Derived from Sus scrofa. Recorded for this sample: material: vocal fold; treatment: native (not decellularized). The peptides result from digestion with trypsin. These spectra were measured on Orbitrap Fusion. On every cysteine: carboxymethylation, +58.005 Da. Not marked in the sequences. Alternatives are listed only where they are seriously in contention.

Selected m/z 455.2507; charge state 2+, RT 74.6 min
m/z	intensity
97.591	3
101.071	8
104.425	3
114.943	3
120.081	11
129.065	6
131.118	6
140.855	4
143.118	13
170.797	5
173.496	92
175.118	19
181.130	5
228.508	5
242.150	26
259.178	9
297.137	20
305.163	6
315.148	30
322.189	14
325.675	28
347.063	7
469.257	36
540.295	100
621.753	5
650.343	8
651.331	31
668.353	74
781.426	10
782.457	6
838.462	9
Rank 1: AGLQAFFR
How sure: 0.99
Modified residues: none; Monoisotopic mass: 908.4868 Da; Backbone bonds with an ion: 7 of 7; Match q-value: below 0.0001; Order not shown by the fragments: none
Ions assigned:
97.591	3	none
101.071	8	a2
104.425	3	none
114.943	3	none
120.081	11	imm F
129.065	6	b2
131.118	6	none
140.855	4	none
143.118	13	none
170.797	5	none
173.496	92	none
175.118	19	y1
181.130	5	none
228.508	5	none
242.150	26	b3
259.178	9	none
297.137	20	none
305.163	6	y2-NH3
315.148	30	none
322.189	14	y2
325.675	28	none
347.063	7	none
469.257	36	y3
540.295	100	y4
621.753	5	none
650.343	8	none
651.331	31	y5-NH3
668.353	74	y5
781.426	10	y6
782.457	6	none
838.462	9	y7